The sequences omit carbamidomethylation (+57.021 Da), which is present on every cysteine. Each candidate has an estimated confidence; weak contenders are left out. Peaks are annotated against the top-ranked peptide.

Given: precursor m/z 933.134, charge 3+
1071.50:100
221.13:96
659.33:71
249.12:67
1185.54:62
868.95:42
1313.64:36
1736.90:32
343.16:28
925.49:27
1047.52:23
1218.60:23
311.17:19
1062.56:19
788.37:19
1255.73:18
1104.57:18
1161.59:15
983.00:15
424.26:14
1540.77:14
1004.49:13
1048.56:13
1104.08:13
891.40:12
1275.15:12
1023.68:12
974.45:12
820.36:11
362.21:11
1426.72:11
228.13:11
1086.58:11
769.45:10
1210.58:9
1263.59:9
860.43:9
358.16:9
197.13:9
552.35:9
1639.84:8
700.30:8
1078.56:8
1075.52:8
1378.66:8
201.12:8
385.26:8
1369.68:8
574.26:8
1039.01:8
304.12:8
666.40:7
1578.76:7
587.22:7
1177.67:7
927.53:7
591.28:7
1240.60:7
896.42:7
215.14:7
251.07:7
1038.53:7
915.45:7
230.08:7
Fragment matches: y5+ 659.33, y6+ +E 788.37, y7+ +W 974.45, y8+ +P 1071.50, y9+ +N 1185.54, y10+ +K 1313.64, y11+ +I 1426.72, y12+ +N 1540.77, y13+ +V 1639.84, y14+ +P 1736.90, y14++ 868.95, y15++ +L 925.49, y16++ +D 983.00, y17++ +E 1047.52, y19++ +DL 1161.59, y20++ +N 1218.60, y21++ +L 1275.15, b2+ +TF 249.12, b3+ +L 362.21, b5+ +ND 591.28, y14-NH3++ 860.43, y17-NH3++ 1039.01, a2+ 221.13, internal PV 197.13, internal LN 228.13, internal ND 230.08, internal PVN 311.17, internal LND 343.16, internal DLE 358.16, internal LPVN 424.26, internal PVNIK 552.35
Putative peptide: TFLNDLEDLPVNIKNPWEPNSWR
P(correct): 0.99
Calculated mass: 2796.3871 Da | Share of listed intensity explained: 72% | Backbone bonds with an ion: 17 of 22 | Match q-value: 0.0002 | Precursor neutral mass: 2796.380 Da | Order not shown by the fragments: T1-F2, P19-R23
Looks chimeric with: KVVAAAVTLGIPTPAFSTALAFYDGYR (3+), giving y7+ 891.40, y8+ 1004.49, y9+ 1075.52, y14+ 1578.76

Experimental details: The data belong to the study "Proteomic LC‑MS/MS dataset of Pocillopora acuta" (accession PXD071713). The sample analysed here came from Pocillopora acuta. Conditions of this sample: material: whole larvae (pool of 10); time: stage 4 settler. Digestion: trypsin. Mass spectrometer: Q Exactive HF. Fragmentation method: HCD.